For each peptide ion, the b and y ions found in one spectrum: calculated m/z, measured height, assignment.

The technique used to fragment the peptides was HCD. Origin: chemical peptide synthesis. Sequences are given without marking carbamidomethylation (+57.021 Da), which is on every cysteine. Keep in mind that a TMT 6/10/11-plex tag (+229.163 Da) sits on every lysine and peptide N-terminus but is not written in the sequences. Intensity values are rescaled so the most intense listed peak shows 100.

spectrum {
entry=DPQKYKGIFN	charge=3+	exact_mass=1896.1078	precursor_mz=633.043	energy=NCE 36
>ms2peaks
970.556 2% = y6
809.500 2% = b8^2
807.493 1% = y5
776.966 40% = y9^2
752.958 2% = b7^2
724.447 1% = b6^2
664.411 2% = y7^2
570.308 3% = b3
545.818 3% = b5^2
464.287 7% = b4^2
345.197 100% = b1
280.129 4% = y2
133.061 4% = y1
}

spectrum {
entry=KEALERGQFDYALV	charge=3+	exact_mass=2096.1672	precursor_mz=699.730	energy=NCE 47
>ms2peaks
1029.635 10% = b5
900.592 8% = b4
898.491 5% = b11^2
816.959 100% = b10^2
787.508 12% = b3
759.446 10% = b9^2
716.471 20% = b2
685.911 11% = b8^2
621.882 39% = b7^2
593.371 11% = b6^2
587.428 20% = b1
515.321 49% = b5^2
450.800 29% = b4^2
394.258 39% = b3^2
358.739 35% = b2^2
294.218 10% = b1^2
231.170 35% = y2
118.086 18% = y1
}

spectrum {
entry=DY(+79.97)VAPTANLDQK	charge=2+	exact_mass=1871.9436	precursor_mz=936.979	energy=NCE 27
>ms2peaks
1528.761 4% = y11
1497.682 5% = b11
1369.624 31% = b10
1254.597 5% = b9
1186.663 16% = y9
1141.513 4% = b8
1115.626 43% = y8
1027.470 4% = b7
1018.573 2% = y7
956.433 3% = b6
917.525 8% = y6
855.385 2% = b5
846.488 11% = y5
758.332 66% = b4
732.445 7% = y4
687.295 28% = b3
619.361 12% = y3
588.227 12% = b2
558.317 2% = y8^2
504.334 100% = y2
376.276 20% = y1
345.197 17% = b1
}

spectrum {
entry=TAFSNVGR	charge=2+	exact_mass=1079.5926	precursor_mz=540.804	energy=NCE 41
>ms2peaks
849.467 8% = b6
750.398 90% = b5
636.355 35% = b4
549.323 32% = b3
532.284 17% = y5
445.252 7% = y4
402.255 34% = b2
331.218 28% = b1
232.140 11% = y2
175.119 100% = y1
}

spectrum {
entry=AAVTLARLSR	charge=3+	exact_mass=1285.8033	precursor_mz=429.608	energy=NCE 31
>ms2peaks
816.505 6% = y7
756.482 10% = b6
715.457 4% = y6
685.445 20% = b5
602.373 6% = y5
572.361 100% = b4
556.853 40% = b9^2
531.336 2% = y4
513.337 7% = b8^2
493.809 34% = y9^2
471.313 96% = b3
458.290 9% = y8^2
456.795 31% = b7^2
408.756 7% = y7^2
375.235 42% = y3
372.244 66% = b2
358.232 7% = y6^2
301.690 8% = y5^2
301.207 13% = b1
266.172 4% = y4^2
262.151 19% = y2
175.119 52% = y1
}

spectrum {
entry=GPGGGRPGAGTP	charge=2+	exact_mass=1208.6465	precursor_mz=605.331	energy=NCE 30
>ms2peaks
923.469 42% = y11
826.417 5% = y10
711.410 18% = b6
555.309 6% = b5
547.799 100% = b11^2
499.251 24% = y6
498.287 5% = b4
497.275 15% = b10^2
468.764 5% = b9^2
462.238 4% = y11^2
441.266 5% = b3
433.246 4% = b8^2
356.209 33% = b6^2
287.192 59% = b1
217.118 6% = y2
116.071 31% = y1
}

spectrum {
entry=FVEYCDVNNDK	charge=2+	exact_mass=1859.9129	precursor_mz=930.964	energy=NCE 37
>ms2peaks
1485.652 15% = b10
1484.689 7% = y10
1385.620 11% = y9
1370.625 3% = b9
1256.582 24% = b8
1142.539 12% = b7
1093.515 14% = y7
1043.471 66% = b6
933.484 12% = y6
928.444 10% = b5
818.457 31% = y5
768.413 21% = b4
719.389 29% = y4
605.350 87% = b3
491.303 16% = y2
476.307 46% = b2
377.239 85% = b1
376.276 100% = y1
}

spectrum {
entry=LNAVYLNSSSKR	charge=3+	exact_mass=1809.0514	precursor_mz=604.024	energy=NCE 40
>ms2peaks
1467.812 4% = y11
1353.769 6% = y10
1282.732 11% = y9
1183.663 43% = y8
1104.625 2% = b8
1020.600 26% = y7
1017.593 7% = b7
907.516 31% = y6
903.550 11% = b6
818.477 25% = b11^2
793.473 13% = y5
790.466 60% = b5
734.409 35% = y11^2
706.441 7% = y4
677.388 13% = y10^2
641.869 11% = y9^2
627.403 100% = b4
619.409 3% = y3
592.335 15% = y8^2
528.334 88% = b3
510.804 8% = y7^2
457.297 36% = b2
454.262 6% = y6^2
397.240 9% = y5^2
353.724 3% = y4^2
343.254 31% = b1
310.208 3% = y3^2
266.692 3% = y2^2
175.119 60% = y1
}

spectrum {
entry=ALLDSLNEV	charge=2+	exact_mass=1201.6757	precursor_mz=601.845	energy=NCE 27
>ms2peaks
1085.604 6% = b8
956.561 52% = b7
842.518 99% = b6
729.434 100% = b5
642.402 41% = b4
527.375 25% = b3
414.291 12% = b2
361.172 17% = y3
301.207 3% = b1
247.129 12% = y2
118.086 3% = y1
}

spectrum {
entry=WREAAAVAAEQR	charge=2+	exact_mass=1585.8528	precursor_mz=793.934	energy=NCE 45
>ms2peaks
1084.610 9% = b8
1015.517 10% = y10
1013.573 15% = b7
914.505 24% = b6
843.467 10% = b5
744.400 6% = y7
642.849 9% = b10^2
578.327 7% = b9^2
574.294 9% = y5
572.351 7% = b2
542.809 34% = b8^2
507.290 38% = b7^2
503.257 10% = y4
457.756 38% = b6^2
303.178 92% = y2
175.119 100% = y1
}